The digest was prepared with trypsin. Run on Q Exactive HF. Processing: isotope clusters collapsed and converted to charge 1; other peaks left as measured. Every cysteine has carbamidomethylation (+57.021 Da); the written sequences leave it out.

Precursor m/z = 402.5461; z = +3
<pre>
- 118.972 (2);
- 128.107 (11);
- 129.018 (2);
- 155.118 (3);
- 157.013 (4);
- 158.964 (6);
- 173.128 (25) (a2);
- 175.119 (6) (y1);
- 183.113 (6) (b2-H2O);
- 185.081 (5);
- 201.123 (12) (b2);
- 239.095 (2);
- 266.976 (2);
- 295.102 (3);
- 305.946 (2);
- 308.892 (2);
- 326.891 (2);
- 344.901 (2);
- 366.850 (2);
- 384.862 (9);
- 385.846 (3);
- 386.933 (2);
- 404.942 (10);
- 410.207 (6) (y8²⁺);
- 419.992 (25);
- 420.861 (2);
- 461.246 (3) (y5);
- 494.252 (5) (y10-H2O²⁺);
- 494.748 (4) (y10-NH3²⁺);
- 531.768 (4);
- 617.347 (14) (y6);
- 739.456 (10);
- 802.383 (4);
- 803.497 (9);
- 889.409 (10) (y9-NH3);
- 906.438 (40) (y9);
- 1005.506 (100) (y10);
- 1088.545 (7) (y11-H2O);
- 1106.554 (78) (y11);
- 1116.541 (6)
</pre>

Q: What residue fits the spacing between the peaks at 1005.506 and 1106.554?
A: The spacing of 101.048 matches threonine (T), whose residue mass is 101.048.

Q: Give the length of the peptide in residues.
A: 12 residues.

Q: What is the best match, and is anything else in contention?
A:
#1 VTVSSDRGAASR: 99%

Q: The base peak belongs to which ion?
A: Ion y10 is the peak at m/z 1005.506: the last 10 residues (VSSDRGAASR), charge 1+.

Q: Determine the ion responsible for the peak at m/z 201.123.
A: The peak at m/z 201.123 comes from b2, that is, the first 2 residues (VT), charge 1+.